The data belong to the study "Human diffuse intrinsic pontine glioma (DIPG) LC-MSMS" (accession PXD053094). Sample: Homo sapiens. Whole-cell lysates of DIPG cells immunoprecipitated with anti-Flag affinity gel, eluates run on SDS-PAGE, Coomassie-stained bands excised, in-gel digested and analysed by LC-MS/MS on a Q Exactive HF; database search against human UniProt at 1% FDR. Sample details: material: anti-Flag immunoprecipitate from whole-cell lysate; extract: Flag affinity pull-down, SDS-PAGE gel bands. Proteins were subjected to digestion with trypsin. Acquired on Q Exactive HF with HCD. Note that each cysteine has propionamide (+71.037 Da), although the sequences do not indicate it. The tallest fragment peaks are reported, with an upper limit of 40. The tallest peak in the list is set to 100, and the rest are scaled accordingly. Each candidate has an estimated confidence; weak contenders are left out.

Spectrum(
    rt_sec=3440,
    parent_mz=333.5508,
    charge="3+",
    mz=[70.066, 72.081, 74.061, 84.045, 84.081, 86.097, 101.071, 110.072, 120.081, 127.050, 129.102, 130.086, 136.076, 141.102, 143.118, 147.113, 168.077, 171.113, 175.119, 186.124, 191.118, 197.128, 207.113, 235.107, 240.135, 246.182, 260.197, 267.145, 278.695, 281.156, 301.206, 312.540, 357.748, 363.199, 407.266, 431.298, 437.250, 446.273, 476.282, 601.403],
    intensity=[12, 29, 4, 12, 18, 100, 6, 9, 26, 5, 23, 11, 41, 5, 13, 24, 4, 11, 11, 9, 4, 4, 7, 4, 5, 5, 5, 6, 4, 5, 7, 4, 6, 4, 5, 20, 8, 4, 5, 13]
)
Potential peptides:
1. GLNIILISR (65%)
Fragment matches:
175.119: y1
601.403: y5
301.206: y5 2+
357.748: y6 2+
171.113: b2
267.145: b3-H2O
143.118: a2
86.097: imm. L/I